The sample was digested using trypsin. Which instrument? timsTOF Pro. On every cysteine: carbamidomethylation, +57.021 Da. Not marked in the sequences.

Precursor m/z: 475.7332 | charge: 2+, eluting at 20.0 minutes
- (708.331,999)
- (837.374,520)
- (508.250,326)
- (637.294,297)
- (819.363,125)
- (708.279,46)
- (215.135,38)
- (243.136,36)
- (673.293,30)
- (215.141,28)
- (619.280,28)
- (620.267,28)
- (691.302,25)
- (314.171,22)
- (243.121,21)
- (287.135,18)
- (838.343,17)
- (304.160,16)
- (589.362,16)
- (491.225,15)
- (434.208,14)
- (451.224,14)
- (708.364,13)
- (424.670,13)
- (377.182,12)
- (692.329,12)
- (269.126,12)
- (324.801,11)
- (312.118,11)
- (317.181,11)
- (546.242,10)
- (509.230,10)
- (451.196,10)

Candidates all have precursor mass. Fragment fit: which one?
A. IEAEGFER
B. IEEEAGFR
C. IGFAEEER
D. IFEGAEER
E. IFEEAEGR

IEAEGFER, candidate A. b and y ions matched in the spectrum: 7 for A, 3 for B, 2 for C, 2 for D and 1 for E.

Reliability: 99%
Peak labels: y6 708.331; y7 837.374; y4 508.250; y5 637.294; y7-H2O 819.363; b2 243.136; a2 215.141; y5-H2O 619.280; y5-NH3 620.267; y6-NH3 691.302; b3 314.171; y2-NH3 287.135; y2 304.160; y4-NH3 491.225; y3-NH3 434.208